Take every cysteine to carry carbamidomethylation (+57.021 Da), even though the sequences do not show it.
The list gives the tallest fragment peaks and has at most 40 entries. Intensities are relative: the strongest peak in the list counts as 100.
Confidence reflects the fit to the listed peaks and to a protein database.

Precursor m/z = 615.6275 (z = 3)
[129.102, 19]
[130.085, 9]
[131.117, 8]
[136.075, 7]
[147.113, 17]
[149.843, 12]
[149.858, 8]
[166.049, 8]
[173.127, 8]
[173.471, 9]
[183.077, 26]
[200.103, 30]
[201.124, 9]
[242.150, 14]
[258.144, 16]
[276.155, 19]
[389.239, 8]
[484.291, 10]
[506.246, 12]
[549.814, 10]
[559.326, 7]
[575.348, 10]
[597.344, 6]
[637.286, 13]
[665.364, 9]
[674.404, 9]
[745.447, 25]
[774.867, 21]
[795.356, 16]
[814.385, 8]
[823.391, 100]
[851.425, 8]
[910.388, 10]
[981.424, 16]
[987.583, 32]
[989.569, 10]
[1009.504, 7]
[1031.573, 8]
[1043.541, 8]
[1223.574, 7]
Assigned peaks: 147.113 -> y1 +K, 276.155 -> y2 +E, 506.246 -> y4 +TE, 637.286 -> y5 +M, 795.356 -> y7 +SA, 910.388 -> y8 +D, 981.424 -> y9 +A, 1223.574 -> y10 +K[GG], 774.867 -> y13(2+) +PEV, 823.391 -> y14(2+) +P, 200.103 -> b2 +AQ, 129.102 -> y1-H2O, 130.085 -> y1-NH3, 258.144 -> y2-H2O, 814.385 -> y14-H2O(2+), 183.077 -> b2-NH3, 665.364 -> internal-PPEVK[GG]
Top candidate: AQPPEVK[GG]ADSAMTEEK
Assignment confidence: 99%
Molecular formula: C76H125N21O30S; Precursor error: -0.8 ppm; Explained intensity: 59%; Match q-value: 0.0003; Species: Mus musculus; Neutral mass: 1843.861 Da; Order not shown by the fragments: A1-Q2, P4-V6, S10-A11, T13-E14

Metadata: The origin of the sample is Mus musculus. Sample details: material: liver tissue; health: hepatocellular carcinoma. Protein cleavage by trypsin. Spectra were acquired by HCD fragmentation; the instrument was Orbitrap Fusion.